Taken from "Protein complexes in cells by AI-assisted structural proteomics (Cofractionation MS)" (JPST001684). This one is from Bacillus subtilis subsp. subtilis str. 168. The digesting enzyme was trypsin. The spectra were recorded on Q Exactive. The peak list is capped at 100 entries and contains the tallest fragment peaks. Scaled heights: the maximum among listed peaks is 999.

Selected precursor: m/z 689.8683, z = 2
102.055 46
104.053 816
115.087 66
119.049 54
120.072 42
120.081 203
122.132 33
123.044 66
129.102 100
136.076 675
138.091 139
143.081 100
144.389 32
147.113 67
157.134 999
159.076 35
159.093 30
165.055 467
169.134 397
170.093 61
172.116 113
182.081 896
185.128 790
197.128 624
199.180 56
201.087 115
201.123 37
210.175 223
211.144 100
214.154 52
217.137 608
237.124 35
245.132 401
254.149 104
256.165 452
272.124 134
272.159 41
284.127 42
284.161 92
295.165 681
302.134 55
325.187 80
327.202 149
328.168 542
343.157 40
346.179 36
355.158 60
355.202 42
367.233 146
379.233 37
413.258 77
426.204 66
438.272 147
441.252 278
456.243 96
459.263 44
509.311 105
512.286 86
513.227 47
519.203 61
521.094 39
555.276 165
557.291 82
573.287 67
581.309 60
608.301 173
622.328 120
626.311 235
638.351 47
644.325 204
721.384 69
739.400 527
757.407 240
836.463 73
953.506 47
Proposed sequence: AIAAETSLPVMLY
Chance of being right: 99%
Mods: none; Chemical formula: C63H103N13O19S; Theoretical neutral mass: 1377.7214 Da; Error: +0.5 ppm; Explained intensity: 73%; Bond coverage: 10 of 12; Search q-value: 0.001; Protein: 4-hydroxy-tetrahydrodipicolinate synthase (dapA, Q04796); Termini: one end was not made by the enzyme
Ion assignments: E immonium 102.06 | M immonium 104.05 | int AA-CO 115.09 | Y immonium 136.08 | int AA 143.08 | a2 157.13 | int PV-CO 169.13 | y1 182.08 | b2 185.13 | int PV 197.13 | int AE 201.09 | int SL 201.12 | int LP 211.14 | int ML-CO 217.14 | int ML 245.13 | b3 256.17 | int AAE 272.12 | y2 295.17 | int AET 302.13 | b4 327.20 | int PVM 328.17 | y3 426.20 | int LPVM 441.25 | b5 456.24 | b6 557.29 | y5 622.33 | b7-H2O 626.31 | b7 644.33 | b8-H2O 739.40 | b8 757.41